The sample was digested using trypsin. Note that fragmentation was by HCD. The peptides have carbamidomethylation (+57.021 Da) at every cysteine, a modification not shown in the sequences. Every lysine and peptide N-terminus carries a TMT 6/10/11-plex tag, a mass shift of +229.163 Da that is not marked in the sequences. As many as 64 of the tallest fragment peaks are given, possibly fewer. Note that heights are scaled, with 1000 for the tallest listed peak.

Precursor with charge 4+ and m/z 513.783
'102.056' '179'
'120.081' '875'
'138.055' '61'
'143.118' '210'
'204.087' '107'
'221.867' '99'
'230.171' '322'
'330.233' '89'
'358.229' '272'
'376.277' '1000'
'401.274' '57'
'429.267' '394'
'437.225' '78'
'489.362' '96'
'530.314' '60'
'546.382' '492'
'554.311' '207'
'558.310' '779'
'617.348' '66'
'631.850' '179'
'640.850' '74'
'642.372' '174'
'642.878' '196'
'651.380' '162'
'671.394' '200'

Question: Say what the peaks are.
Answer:
- 376.277: y1 +K
- 489.362: y2 +I
- 546.382: y3 +G
- 358.229: b1 +Q
- 429.267: b2 +A
- 558.310: b3 +E
- 671.394: b4 +L
- 642.372: y10-H3PO4++
- 554.311: b8-H3PO4++
- 330.233: a1
- 401.274: a2
- 530.314: a3
- 102.056: imm. E
- 120.081: imm. F
- 230.171: intact tag
- 642.878: y10-H3PO4++ isotope

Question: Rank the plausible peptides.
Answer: QAELPNRS[+79.9663]PGFGIK
Est. probability: 0.99

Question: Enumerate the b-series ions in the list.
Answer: b1, b2, b3 and b4.

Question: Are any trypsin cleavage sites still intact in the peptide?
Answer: Yes, 1; the enzyme did not cut after R7.

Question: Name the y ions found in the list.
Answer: y1, y2 and y3.